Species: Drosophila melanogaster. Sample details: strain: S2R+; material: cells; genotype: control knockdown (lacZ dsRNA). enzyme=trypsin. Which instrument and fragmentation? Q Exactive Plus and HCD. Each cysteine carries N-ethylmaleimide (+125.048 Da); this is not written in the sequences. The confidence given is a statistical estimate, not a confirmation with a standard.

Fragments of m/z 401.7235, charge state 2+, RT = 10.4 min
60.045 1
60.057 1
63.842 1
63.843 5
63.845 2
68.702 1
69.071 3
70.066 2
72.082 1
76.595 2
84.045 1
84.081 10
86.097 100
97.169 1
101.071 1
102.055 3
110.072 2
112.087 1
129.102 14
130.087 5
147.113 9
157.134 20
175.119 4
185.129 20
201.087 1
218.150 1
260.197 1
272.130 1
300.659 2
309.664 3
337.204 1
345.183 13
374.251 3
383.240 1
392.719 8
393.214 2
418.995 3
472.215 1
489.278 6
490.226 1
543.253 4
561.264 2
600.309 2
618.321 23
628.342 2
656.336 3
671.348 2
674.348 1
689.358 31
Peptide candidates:
1) IAEDRAK, 99%
Modifications: none; Molecular formula: C33H59N11O12; Error: -2.5 ppm; Share of listed intensity explained: 87%; Bonds covered: 6 of 6; Protein: Staphylococcal nuclease domain-containing protein 1 (Tudor-SN, Q9W0S7); Protein positions: 659-665; Taxon: Drosophila melanogaster
Assignments:
60.045 1 ?
60.057 1 ?
63.842 1 ?
63.843 5 ?
63.845 2 ?
68.702 1 ?
69.071 3 ?
70.066 2 ?
72.082 1 ?
76.595 2 ?
84.045 1 Imm-E-H2O
84.081 10 Imm-K-NH3
86.097 100 Imm-L/I
97.169 1 ?
101.071 1 ?
102.055 3 Imm-E
110.072 2 ?
112.087 1 Imm-R-NH3
129.102 14 y1-H2O
130.087 5 y1-NH3
147.113 9 y1
157.134 20 a2
175.119 4 ?
185.129 20 b2
201.087 1 AE internal
218.150 1 y2
260.197 1 ?
272.130 1 ?
300.659 2 y5-H2O++
309.664 3 y5++
337.204 1 ?
345.183 13 y6++
374.251 3 y3
383.240 1 ?
392.719 8 parent-H2O++
393.214 2 parent-NH3++
418.995 3 ?
472.215 1 AEDR internal
489.278 6 y4
490.226 1 ?
543.253 4 ?
561.264 2 ?
600.309 2 y5-H2O
618.321 23 y5
628.342 2 a6
656.336 3 b6
671.348 2 y6-H2O
674.348 1 ?
689.358 31 y6